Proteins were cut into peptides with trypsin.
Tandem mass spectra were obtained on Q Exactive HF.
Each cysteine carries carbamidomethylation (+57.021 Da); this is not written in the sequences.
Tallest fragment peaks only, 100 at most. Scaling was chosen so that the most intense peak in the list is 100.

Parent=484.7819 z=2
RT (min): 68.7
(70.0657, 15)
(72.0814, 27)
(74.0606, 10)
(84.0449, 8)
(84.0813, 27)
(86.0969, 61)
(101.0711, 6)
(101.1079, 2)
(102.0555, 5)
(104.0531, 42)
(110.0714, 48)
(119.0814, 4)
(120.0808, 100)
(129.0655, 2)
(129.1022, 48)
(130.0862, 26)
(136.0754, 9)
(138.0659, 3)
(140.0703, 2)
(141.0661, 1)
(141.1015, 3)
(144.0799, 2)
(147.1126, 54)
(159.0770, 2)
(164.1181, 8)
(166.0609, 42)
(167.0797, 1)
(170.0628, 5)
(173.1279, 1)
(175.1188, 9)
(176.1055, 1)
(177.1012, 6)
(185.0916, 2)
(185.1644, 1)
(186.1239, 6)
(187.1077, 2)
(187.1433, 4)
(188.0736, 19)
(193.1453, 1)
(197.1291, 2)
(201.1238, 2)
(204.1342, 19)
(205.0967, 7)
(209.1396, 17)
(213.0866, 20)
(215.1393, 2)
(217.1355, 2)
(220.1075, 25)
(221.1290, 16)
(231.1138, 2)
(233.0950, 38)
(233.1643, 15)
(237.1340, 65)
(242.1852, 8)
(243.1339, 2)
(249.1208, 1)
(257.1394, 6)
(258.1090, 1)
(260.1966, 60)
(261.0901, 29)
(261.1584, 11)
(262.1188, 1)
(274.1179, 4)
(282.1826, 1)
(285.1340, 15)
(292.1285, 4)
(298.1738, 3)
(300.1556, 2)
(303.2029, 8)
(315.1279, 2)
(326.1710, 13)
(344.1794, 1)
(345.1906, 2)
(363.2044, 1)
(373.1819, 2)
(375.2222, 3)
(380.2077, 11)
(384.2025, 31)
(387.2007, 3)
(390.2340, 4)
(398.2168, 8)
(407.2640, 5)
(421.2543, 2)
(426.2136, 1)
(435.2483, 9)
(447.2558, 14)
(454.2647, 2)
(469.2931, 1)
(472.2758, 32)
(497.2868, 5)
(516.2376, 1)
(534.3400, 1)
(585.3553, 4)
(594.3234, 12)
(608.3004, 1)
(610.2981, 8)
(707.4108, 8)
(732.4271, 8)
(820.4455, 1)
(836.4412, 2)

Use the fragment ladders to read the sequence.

The 2+ precursor ion, m/z 484.7819, has neutral mass 967.549 Da.

Here is the y series, read from the C-terminus and starting from water plus a proton (19.018):
y1 147.1126: +128.0948 = K
y2 260.1966: +113.0840 = L/I
y3 375.2222: +115.0256 = D
y4 472.2758: +97.0536 = P
y5 585.3553: +113.0795 = L/I
y6 732.4271: +147.0718 = F
From: last y ion; to: whole peptide (MH+); difference: 236.13 = possibly H + V (order not shown)

The b-ion series, read from the N-terminus, with a start of 1.007 (one proton):
b2 237.1340: +236.1267 = possibly H + V (order not shown)
b3 384.2025: +147.0685 = F
b4 497.2868: +113.0843 = L/I

What the steps support is [gap 236.1267]FLPDLK; they leave the rest open. Each L may be isoleucine.

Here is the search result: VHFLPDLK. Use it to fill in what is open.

236.1267: VH, 236.127 by calculation
Peptide mass: 967.549 Da (calculated).

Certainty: 0.99
Fragment annotation: 70.0657 is imm. P; 72.0814 is imm. V; 84.0813 is imm. K-NH3; 86.0969 is imm. L/I; 101.1079 is imm. K; 110.0714 is imm. H; 120.0808 is imm. F; 129.1022 is y1-H2O; 130.0862 is y1-NH3; 147.1126 is y1; 185.0916 is internal PD-CO; 209.1396 is a2; 213.0866 is internal PD; 233.1643 is internal FL-CO; 237.1340 is b2; 242.1852 is y2-H2O; 257.1394 is internal HF-CO; 260.1966 is y2; 261.1584 is internal FL; 285.1340 is internal HF; 326.1710 is internal LPD; 375.2222 is y3; 384.2025 is b3; 398.2168 is internal HFL; 435.2483 is y7++; 454.2647 is y4-H2O; 469.2931 is a4; 472.2758 is y4; 497.2868 is b4; 585.3553 is y5; 732.4271 is y6
Likely interfering peptide: MELFGSVGK (2+, m/z 484.25): 204.1342 is y2; 261.0901 is b2; 303.2029 is y3; 390.2340 is y4; 447.2558 is y5; 594.3234 is y6; 707.4108 is y7